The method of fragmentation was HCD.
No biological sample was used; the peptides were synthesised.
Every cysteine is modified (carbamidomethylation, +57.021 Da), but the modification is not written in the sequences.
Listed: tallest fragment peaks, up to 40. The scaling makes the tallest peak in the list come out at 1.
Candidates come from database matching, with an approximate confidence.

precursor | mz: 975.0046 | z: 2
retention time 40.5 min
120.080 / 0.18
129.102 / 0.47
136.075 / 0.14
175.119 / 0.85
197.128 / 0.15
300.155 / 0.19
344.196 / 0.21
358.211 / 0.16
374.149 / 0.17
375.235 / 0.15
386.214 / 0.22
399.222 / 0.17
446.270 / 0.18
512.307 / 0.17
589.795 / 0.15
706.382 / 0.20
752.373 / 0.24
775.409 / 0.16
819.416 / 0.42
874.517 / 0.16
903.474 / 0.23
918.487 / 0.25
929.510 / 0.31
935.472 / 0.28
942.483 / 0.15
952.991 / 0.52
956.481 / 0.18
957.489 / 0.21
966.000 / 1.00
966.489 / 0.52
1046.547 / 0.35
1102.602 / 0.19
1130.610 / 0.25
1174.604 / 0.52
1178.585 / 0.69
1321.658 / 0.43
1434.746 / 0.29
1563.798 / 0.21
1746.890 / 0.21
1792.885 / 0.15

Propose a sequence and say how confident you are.
ATGRELFQQVCNVASIR (0.99)

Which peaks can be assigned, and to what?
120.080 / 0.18 [imm. F]
129.102 / 0.47 [?]
136.075 / 0.14 [?]
175.119 / 0.85 [y1]
197.128 / 0.15 [?]
300.155 / 0.19 [?]
344.196 / 0.21 [?]
358.211 / 0.16 [y3-NH3]
374.149 / 0.17 [int VCN]
375.235 / 0.15 [y3]
386.214 / 0.22 [b4]
399.222 / 0.17 [?]
446.270 / 0.18 [y4]
512.307 / 0.17 [?]
589.795 / 0.15 [?]
706.382 / 0.20 [?]
752.373 / 0.24 [b13(2+)]
775.409 / 0.16 [b7]
819.416 / 0.42 [y7]
874.517 / 0.16 [?]
903.474 / 0.23 [b8]
918.487 / 0.25 [y8]
929.510 / 0.31 [?]
935.472 / 0.28 [?]
942.483 / 0.15 [?]
952.991 / 0.52 [?]
956.481 / 0.18 [?]
957.489 / 0.21 [?]
966.000 / 1.00 [precursor-H2O(2+)]
966.489 / 0.52 [precursor-NH3(2+)]
1046.547 / 0.35 [y9]
1102.602 / 0.19 [a10]
1130.610 / 0.25 [b10]
1174.604 / 0.52 [y10]
1178.585 / 0.69 [?]
1321.658 / 0.43 [y11]
1434.746 / 0.29 [y12]
1563.798 / 0.21 [y13]
1746.890 / 0.21 [?]
1792.885 / 0.15 [?]